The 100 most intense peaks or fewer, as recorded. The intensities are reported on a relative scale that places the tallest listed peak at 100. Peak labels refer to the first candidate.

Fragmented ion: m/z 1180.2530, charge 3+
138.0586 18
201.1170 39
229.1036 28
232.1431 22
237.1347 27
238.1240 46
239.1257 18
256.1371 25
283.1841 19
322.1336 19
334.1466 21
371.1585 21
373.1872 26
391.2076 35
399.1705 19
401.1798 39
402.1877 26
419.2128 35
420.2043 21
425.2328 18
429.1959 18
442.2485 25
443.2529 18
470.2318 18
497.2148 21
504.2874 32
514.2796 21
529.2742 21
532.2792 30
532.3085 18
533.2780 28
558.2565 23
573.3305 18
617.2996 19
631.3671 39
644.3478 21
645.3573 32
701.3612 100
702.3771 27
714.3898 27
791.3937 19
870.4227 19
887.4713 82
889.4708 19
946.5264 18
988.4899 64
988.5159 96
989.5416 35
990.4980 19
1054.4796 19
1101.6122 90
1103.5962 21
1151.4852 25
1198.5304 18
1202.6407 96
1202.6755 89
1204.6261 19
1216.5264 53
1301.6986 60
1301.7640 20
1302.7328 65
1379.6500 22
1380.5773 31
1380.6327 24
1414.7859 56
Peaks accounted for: y2 = 232.1431, y6 = 644.3478, y7 = 701.3612, y9 = 988.4899, y11 = 1202.6407, y12 = 1301.6986, y13 = 1414.7859, b11 = 1216.5264, y4-NH3 = 442.2485, y8-NH3 = 870.4227, b11-H2O = 1198.5304, int PGTYI = 532.2792
Best candidate: DLGDGVYGFEYYPMVPGTYIVTITWGGQNIGR
Match probability: 90%
Modified residues: none; Elemental formula: C164H236N38O48S; Error: +12.9 ppm; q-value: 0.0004; Protein match: Filamin-A (FLNA, P21333); Taxon: Homo sapiens; Precursor neutral mass: 3537.737 Da

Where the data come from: Origin (species): Homo sapiens. Proteolysis: trypsin. What were the spectra measured on? TripleTOF 5600.